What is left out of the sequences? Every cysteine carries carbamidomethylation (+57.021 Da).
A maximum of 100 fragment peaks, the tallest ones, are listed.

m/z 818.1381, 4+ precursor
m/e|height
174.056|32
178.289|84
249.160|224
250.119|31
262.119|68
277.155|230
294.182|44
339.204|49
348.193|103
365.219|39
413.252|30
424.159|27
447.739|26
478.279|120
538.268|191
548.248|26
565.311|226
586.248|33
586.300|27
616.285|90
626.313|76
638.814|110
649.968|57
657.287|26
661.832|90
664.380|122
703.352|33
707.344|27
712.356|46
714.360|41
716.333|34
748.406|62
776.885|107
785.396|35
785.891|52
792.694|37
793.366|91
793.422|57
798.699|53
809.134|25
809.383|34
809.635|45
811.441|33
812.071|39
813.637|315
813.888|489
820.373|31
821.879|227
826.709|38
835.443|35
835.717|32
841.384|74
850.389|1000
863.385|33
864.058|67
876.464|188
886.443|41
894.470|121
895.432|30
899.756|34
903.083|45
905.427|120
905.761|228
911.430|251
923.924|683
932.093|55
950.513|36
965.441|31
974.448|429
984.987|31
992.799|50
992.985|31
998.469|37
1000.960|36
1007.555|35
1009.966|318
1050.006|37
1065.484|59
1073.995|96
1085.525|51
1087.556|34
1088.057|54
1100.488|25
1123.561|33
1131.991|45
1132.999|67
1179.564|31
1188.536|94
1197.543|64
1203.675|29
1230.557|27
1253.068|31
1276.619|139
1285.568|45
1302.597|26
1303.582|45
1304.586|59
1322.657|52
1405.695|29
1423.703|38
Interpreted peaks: nothing assigned
Leading candidate: no peptide assigned

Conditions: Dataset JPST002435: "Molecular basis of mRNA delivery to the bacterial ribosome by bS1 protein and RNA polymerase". The sample originates from Escherichia coli. Experimental condition: fraction: peptide SEC fraction 7. Protease: trypsin. Instrument = Orbitrap Fusion Lumos; fragmentation = HCD.